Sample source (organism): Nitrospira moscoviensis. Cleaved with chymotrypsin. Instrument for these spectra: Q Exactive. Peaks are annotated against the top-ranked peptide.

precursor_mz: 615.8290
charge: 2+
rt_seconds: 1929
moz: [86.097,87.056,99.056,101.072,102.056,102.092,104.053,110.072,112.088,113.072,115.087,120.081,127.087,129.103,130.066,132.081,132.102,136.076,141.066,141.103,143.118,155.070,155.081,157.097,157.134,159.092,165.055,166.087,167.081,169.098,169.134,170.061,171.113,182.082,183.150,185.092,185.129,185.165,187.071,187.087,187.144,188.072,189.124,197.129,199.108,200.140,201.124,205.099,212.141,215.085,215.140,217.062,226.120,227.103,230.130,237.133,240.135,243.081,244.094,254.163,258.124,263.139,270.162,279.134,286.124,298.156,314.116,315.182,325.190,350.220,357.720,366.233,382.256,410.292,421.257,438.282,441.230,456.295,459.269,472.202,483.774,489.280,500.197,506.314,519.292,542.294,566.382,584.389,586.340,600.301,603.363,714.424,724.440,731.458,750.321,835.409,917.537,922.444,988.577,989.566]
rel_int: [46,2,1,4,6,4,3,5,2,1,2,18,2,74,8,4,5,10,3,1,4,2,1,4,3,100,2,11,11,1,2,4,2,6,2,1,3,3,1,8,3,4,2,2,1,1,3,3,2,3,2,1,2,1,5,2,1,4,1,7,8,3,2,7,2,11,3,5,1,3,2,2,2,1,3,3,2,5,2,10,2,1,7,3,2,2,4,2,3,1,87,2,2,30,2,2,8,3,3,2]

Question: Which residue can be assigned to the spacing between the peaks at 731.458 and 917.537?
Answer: It works out to 186.079, which fits tryptophan (W) (residue mass 186.079).

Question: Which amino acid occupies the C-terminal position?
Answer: That is phenylalanine (F).

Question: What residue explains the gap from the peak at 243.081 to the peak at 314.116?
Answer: The match is alanine (A): gap 71.035, residue mass 71.037.

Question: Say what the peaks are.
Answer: immonium L/I at 86.097; immonium Q at 101.072; immonium M at 104.053; immonium R-17 at 112.088; immonium F at 120.081; internal LA-28 at 157.134; immonium W at 159.092; y1 at 166.087; internal LA at 185.129; a2 at 215.085; internal AW-28 at 230.130; b2 at 243.081; internal PR at 254.163; internal AW at 258.124; a3 at 286.124; b3 at 314.116; internal WK at 315.182; y6-17^2 at 357.720; y6^2 at 366.233; internal KPR at 382.256; internal PRLA at 438.282; b7^2 at 441.230; y7^2 at 459.269; a4 at 472.202; y4-17 at 489.280; b4 at 500.197; y4 at 506.314; y5-17 at 586.340; y5 at 603.363; y6-17 at 714.424; y6 at 731.458; y7 at 917.537; y8 at 988.577

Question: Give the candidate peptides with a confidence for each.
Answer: (-17.03)-QMAWKPRLAF
Certainty: 99%

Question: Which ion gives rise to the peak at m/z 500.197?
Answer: m/z 500.197 corresponds to b4, i.e. the first 4 residues (QMAW), charge 1+.

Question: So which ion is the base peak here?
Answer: The annotation at m/z 159.092 is immonium W, which stands for the immonium ion of tryptophan.

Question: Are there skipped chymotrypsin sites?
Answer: No cut occurred after W4 and L8, so the count is 2.